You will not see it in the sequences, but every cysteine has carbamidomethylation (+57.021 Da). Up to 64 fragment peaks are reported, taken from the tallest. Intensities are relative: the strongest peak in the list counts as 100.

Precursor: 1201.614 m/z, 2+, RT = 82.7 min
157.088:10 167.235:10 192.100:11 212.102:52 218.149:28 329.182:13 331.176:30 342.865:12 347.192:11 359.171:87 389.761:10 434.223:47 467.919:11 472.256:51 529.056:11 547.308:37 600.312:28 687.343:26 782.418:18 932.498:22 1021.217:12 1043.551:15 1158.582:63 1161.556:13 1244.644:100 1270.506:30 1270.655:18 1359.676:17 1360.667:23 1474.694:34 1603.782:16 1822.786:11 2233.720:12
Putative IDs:
1. (pyro)-QLTPLPPSAPTSADDNIKTPAER (tentative)
Annotated peaks:
- 1244.644: b13
- 1158.582: y10
- 472.256: y4
- 1474.694: b15
- 1359.676: b14
- 1043.551: y9

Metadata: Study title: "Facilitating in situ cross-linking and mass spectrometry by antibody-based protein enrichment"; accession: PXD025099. Sampled organism(s): Homo sapiens. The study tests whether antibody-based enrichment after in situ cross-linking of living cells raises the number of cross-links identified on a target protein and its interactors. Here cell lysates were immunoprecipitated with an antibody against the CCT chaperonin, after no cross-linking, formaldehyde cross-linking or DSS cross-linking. Living human cells cross-linked in situ (formaldehyde or DSS, or none), lysed, CCT immunoprecipitated with antibody, digested with trypsin; LC-MS/MS on Q Exactive HF, cross-linked peptide identification. The peptides result from digestion with trypsin. Acquisition details: instrument Q Exactive HF, fragmentation HCD.